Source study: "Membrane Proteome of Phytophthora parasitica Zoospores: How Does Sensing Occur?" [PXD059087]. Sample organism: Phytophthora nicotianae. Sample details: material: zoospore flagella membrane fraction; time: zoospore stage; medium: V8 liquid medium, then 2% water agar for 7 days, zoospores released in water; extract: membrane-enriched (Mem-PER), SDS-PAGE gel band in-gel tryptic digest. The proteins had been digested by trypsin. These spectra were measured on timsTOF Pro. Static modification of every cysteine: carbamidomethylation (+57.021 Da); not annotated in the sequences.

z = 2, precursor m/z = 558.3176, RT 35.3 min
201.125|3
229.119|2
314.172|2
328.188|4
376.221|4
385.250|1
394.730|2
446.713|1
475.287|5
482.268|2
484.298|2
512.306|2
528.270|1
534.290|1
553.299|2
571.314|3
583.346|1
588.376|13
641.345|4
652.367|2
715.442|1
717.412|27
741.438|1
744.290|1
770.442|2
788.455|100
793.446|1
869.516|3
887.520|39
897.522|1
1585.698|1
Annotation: 376.221 [y4], 475.287 [y5], 588.376 [y6], 717.412 [y7], 788.455 [y8], 394.730 [y8++], 887.520 [y9], 229.119 [b2], 328.188 [b3], 528.270 [b5], 641.345 [b6], 770.442 [y8-H2O], 869.516 [y9-H2O], 793.446 [b8-H2O], 201.125 [a2], 314.172 [internal-AEL]
Candidate: DLVAELVASAK
Match probability: 99%
Precursor error: -2.5 ppm
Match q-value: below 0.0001
Measured neutral mass: 1114.621 Da
Order not shown by the fragments: D1-L2, A8-K11